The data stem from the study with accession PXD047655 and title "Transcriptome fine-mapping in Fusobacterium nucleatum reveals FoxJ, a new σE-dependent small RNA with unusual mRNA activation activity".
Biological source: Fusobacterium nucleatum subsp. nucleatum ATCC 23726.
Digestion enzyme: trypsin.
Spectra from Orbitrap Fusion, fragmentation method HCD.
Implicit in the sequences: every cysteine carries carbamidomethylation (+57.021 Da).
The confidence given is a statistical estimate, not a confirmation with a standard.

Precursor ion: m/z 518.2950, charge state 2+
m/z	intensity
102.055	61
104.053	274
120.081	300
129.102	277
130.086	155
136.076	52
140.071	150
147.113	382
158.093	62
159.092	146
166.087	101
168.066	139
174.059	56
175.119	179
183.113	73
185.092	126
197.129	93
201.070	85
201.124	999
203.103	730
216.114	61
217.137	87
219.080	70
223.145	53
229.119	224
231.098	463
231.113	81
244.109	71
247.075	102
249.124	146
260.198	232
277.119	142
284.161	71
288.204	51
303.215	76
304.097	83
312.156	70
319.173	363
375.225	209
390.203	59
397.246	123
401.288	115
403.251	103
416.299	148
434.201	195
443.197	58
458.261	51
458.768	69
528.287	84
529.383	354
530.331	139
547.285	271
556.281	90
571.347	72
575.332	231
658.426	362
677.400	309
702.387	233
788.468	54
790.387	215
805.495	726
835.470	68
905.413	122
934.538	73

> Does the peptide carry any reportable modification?
No reportable modification.

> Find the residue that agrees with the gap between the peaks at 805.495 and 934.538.
The separation is 129.043, consistent with glutamate (E) at residue mass 129.043.

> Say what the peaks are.
147.113 y1 +K
303.215 y2 +R
416.299 y3 +L
529.383 y4 +L
658.426 y5 +E
805.495 y6 +F
403.251 y6(2+)
934.538 y7 +E
231.098 b2 +TE
129.102 y1-H2O
130.086 y1-NH3
788.468 y6-NH3
458.768 y7-H2O(2+)
203.103 a2
390.203 int FEL
102.055 immonium E
120.081 immonium F

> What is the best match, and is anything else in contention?
TEFELLRK (0.99)
Probably co-isolated: MDGWIDSGR, charge 2, m/z 518.73; its peaks: y1 175.119, b2 247.075, b3 304.097, y3 319.173, y4 434.201, y5 547.285, y7 790.387, y8 905.413